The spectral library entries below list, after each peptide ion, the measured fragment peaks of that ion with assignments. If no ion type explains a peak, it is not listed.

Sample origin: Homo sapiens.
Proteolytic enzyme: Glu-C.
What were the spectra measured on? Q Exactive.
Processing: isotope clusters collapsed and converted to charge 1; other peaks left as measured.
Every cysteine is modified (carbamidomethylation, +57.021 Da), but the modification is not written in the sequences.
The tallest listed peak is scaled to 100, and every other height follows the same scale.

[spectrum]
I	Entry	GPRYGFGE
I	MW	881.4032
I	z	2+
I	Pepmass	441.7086
[650.341,100] a6+
[148.061,70] y1+
[205.082,54] y2+
[120.081,39] imm. F
[130.050,33] y1-H2O+
[187.071,30] y2-H2O+
[102.055,28] imm. E
[707.363,23] a7+
[678.336,22] b6+
[84.045,19] imm. E-H2O
[735.358,18] b7+
[531.268,16] b5+
[70.066,10] imm. P
[136.076,10] imm. Y
[311.183,10] b3+
[127.087,6] a2+
[717.347,6] b7-H2O+
[177.102,5] internal GF-CO
[205.097,4] internal GF
[503.272,4] a5+
[446.251,3] a4+
[474.246,3] b4+
[112.087,3] imm. R-NH3
[294.156,2] b3-NH3+
[293.172,2] b3-H2O+
[728.336,2] y6+
[155.082,2] b2+
[221.092,1] internal YG
Assignment confidence: very high

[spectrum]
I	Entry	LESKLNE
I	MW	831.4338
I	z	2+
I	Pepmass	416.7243
[86.097,100] imm. L/I
[215.139,27] a2+
[590.314,14] y5+
[84.081,9] imm. K-NH3
[102.055,9] imm. E
[148.060,7] y1+
[243.134,7] b2+
[216.133,5] internal SK
[311.207,4] internal SKL-H2O
[84.045,4] imm. E-H2O
[440.250,4] b4-H2O+
[329.217,4] internal SKL
[458.261,3] b4+
[719.358,3] y6+
[228.134,3] internal LN
[375.187,3] y3+
[262.103,3] y2+
[130.050,2] y1-H2O+
[327.166,2] internal ESK-H2O
[345.176,2] internal ESK
[701.346,2] y6-H2O+
[572.302,2] y5-H2O+
[573.287,2] y5-NH3+
[443.261,2] internal SKLN
[503.280,1] y4+
[358.161,1] y3-NH3+
[198.124,1] internal SK-H2O
[245.077,1] y2-NH3+
Assignment confidence: very high